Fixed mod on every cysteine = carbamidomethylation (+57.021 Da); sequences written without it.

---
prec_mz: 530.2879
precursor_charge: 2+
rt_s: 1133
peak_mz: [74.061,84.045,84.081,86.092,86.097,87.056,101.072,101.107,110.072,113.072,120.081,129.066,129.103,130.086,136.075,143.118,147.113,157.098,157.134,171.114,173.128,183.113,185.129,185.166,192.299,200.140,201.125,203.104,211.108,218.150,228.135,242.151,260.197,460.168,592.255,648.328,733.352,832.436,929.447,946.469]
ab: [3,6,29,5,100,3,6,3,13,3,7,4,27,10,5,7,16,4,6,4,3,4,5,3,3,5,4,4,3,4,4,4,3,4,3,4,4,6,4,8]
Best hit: INNTDEIIK, fairly confident
Mods: none; Molecular formula: C45H78N12O17; Mass error: +0.4 ppm; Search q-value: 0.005; Organism: Anaerostipes caccae; Observed mass: 1058.561 Da; Residues the ladder does not order: N3-I7
Assignments:
imm(L/I)	86.097
imm(K-NH3)	84.081
y1-H2O	129.103
y1	147.113
y1-NH3	130.086
y8	946.469
y7	832.436
imm(E-H2O)	84.045
a2	200.140
b2	228.135
NTDE internal	460.168
y8-NH3	929.447
b2-NH3	211.108
y2	260.197
imm(N)	87.056
imm(T)	74.061
imm(K)	101.107

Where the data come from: The study covers Anaerostipes caccae and Pseudoramibacter alactolyticus. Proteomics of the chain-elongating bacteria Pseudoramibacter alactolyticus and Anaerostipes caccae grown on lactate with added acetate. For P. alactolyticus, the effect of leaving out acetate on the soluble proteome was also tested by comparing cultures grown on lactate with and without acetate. Recorded for this sample: material: cells; time: mid-exponential phase. The digestion used trypsin. Instrument: Q Exactive (fragmentation by HCD).